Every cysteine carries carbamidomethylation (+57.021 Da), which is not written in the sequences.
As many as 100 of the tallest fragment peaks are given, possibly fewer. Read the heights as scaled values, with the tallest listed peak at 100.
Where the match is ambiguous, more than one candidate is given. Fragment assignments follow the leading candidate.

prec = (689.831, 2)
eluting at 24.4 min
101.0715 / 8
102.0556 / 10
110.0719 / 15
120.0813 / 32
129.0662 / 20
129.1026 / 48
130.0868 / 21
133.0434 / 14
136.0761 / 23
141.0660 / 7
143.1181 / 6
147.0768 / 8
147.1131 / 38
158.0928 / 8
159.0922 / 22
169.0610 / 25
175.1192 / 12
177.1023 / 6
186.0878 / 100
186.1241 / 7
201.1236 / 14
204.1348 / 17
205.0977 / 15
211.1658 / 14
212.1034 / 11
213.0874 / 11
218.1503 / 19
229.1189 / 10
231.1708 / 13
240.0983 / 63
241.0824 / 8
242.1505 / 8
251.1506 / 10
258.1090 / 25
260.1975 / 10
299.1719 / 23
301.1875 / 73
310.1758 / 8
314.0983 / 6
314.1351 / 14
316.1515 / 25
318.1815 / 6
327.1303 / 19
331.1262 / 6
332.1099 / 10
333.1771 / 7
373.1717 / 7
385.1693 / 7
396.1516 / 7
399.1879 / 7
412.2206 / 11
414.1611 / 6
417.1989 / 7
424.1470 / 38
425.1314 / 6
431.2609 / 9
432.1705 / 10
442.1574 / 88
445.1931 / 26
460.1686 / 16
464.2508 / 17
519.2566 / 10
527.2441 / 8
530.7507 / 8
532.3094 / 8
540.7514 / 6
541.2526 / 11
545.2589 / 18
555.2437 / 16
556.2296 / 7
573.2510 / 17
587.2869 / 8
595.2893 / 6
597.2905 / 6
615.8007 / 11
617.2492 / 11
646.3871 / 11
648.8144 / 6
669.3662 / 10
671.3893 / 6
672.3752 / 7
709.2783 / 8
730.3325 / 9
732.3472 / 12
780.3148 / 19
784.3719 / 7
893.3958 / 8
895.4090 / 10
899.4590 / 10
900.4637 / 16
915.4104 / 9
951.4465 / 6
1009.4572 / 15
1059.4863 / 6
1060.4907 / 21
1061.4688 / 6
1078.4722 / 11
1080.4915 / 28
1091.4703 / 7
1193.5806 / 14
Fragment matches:
m/z 101.0715: Imm-Q
m/z 110.0719: Imm-H
m/z 129.1026: y1-H2O
m/z 130.0868: y1-NH3
m/z 136.0761: Imm-Y
m/z 147.1131: y1
m/z 158.0928: a2
m/z 169.0610: b2-NH3
m/z 186.0878: b2
m/z 186.1241: y2-H2O
m/z 204.1348: y2
m/z 299.1719: b3
m/z 301.1875: y3
m/z 432.1705: internal YHM
m/z 464.2508: y4
m/z 540.7514: y9²⁺
m/z 595.2893: y5
m/z 597.2905: y10²⁺
m/z 732.3472: y6
m/z 784.3719: b7
m/z 895.4090: y7
m/z 915.4104: b8
m/z 1009.4572: y8
m/z 1078.4722: b9
m/z 1080.4915: y9
m/z 1193.5806: y10
Candidates, best first:
* GQIANYHMYPGK [99%]
Formula: C62H91N17O17S | Intensity explained: 36% | From protein: Integrin alpha-6-like isoform X1 (LOC116297962, A0A6P8IBG7) | Observed mass: 1377.647 Da | Residues whose order the peaks leave open: G1-Q2

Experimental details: The biological source of the sample is Actinia fragacea. Sample conditions: extract: SDT buffer protein extract, trypsin digest. The proteins underwent trypsin digestion. Instrument: Q Exactive HF, HCD.